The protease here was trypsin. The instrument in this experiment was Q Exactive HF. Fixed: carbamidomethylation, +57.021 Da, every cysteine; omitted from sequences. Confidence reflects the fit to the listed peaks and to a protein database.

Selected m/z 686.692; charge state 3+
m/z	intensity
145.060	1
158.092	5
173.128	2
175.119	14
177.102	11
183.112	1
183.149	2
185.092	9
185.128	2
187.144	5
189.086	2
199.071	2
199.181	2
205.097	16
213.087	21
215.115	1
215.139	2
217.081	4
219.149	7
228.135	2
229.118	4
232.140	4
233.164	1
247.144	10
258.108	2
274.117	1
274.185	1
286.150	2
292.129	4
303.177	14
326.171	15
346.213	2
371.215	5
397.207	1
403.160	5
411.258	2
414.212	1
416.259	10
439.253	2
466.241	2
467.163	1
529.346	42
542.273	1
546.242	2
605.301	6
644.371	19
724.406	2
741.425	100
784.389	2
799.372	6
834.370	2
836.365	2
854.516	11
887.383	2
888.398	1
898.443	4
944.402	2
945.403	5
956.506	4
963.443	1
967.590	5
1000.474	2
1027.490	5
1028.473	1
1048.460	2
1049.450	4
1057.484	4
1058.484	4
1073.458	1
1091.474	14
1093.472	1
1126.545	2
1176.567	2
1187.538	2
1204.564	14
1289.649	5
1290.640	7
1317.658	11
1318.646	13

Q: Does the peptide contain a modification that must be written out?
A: No.

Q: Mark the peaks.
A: {"175.119": "y1 +R", "232.140": "y2 +G", "303.177": "y3 +A", "416.259": "y4 +L", "529.346": "y5 +L", "644.371": "y6 +D", "741.425": "y7 +P", "371.215": "y7 2+", "854.516": "y8 +L", "967.590": "y9 +L", "205.097": "b2 +FG", "292.129": "b3 +S", "834.370": "b7", "1091.474": "b9 +QE", "546.242": "b9 2+", "1204.564": "b10 +L", "158.092": "y1-NH3", "215.115": "y2-NH3", "286.150": "y3-NH3", "724.406": "y7-NH3", "274.117": "b3-H2O", "403.160": "b4-H2O", "945.403": "b8-NH3", "1073.458": "b9-H2O", "1187.538": "b10-NH3", "177.102": "a2", "1176.567": "a10", "145.060": "int GS", "185.092": "int PD-CO", "185.128": "int LA", "189.086": "int SE-CO", "199.071": "int SE-H2O", "213.087": "int PD", "217.081": "int SE", "229.118": "int DL", "258.108": "int EQ", "326.171": "int LPD", "414.212": "int EQR", "439.253": "int LLPD"}

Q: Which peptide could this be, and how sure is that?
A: {"FGSEEQRQELLPDLLAGR": 0.99}